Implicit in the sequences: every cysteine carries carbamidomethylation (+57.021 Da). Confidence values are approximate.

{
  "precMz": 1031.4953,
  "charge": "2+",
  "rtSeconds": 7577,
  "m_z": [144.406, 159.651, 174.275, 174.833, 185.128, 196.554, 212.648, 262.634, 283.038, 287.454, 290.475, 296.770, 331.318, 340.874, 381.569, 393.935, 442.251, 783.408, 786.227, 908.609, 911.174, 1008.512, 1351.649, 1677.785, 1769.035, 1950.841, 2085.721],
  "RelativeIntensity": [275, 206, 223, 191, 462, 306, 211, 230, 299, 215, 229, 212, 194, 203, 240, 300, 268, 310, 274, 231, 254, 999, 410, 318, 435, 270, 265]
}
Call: IAAEYYDDLPQYTSWVK (confidence 90%)
Modified residues: none | Chemical formula: C97H136N20O30 | Calculated mass: 2060.9731 Da | Precursor error: +1.4 ppm | Intensity explained: 31% | Bond coverage: 5 of 16 | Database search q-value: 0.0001 | Source protein: Sphingolipid delta(4)-desaturase DES1 (DEGS1, A0A671VIM7) | Species: Sparus aurata | Precursor neutral mass: 2060.976 Da | Order not shown by the fragments: I1-A2, A3-E4, D7-L9, P10-Q11, Y12-K17
Identified fragments: 783.41: y6 | 1008.51: y8 | 1351.65: y11 | 1677.79: y13 | 185.13: b2

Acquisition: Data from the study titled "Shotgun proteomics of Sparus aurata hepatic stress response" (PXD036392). Sample source (organism): Sparus aurata. The sample: material: liver; trial: net handling; time: 45 days. The enzyme used for digestion was trypsin. Acquired on Q Exactive.